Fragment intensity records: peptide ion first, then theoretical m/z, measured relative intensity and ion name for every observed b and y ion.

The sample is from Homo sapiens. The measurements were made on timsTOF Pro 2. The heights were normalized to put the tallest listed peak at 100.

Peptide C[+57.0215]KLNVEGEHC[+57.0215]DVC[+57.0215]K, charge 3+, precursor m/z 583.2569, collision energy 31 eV
289.133 22 b2
307.143 100 y2
409.668 88 y6++
521.239 41 y4
567.221 51 y9++
615.328 19 b5
616.755 19 y10++
671.779 42 b11++
681.269 75 y5
818.328 20 y6
1004.392 19 y8
1133.435 37 y9

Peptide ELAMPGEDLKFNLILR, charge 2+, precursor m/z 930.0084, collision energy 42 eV
243.134 78 b2
288.203 89 y2
314.171 100 b3
401.287 13 y3
445.212 15 b4
628.414 59 y5
728.328 13 b7
775.482 59 y6
843.355 12 b8
903.577 26 y7
956.439 35 b9
1016.661 45 y8
1131.688 24 y9
1231.603 82 b11
1260.731 27 y10
1317.753 16 y11
1414.805 12 y12
1458.730 75 b13
1616.883 52 y14

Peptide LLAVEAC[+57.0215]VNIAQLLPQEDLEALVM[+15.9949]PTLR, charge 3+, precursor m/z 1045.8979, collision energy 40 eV
397.281 27 b4
458.768 44 y8++
486.303 91 y4
523.289 13 y9++
526.324 49 b5
579.831 43 y10++
597.361 71 b6
633.339 78 y5
732.407 91 y6
814.422 94 y14++
845.491 63 y7
856.460 100 b8
970.503 32 b9
991.535 27 y17++
1045.571 33 y9
1083.587 27 b10
1083.596 51 y19++
1273.682 15 y11
1370.206 61 y24++
1395.766 15 b13
1402.725 30 y12
1508.850 68 b14
1627.836 15 y14

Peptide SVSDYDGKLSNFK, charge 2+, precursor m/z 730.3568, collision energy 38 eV
187.108 11 b2
274.140 19 b3
294.181 19 y2
389.167 98 b4
408.224 45 y3
495.256 67 y4
552.230 17 b5
608.340 46 y5
667.257 26 b6
736.435 18 y6
793.457 100 y7
852.373 12 b8
908.484 47 y8
965.457 15 b9
1052.490 25 b10
1071.547 64 y9
1166.532 15 b11
1186.574 23 y10
1273.606 76 y11
1313.601 15 b12

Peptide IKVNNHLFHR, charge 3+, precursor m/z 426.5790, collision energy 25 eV
312.178 39 y2
353.703 34 b6++
355.198 35 y5++
459.246 64 y3
469.241 59 y7++
518.775 100 y8++
572.330 38 y4
582.823 62 y9++
706.399 9 b6
709.389 19 y5
823.432 55 y6
937.475 50 y7

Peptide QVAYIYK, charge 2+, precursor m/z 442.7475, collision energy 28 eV
299.171 44 b3
310.176 100 y2
423.260 52 y3
462.235 31 b4
586.324 39 y4
657.361 25 y5
756.429 10 y6

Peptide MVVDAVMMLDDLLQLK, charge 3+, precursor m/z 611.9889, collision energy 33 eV
260.197 100 y2
445.212 61 b4
501.340 36 y4
516.249 59 b5
614.424 61 y5
615.317 16 b6
746.358 72 b7
844.477 39 y7
957.562 69 y8
1504.775 16 y13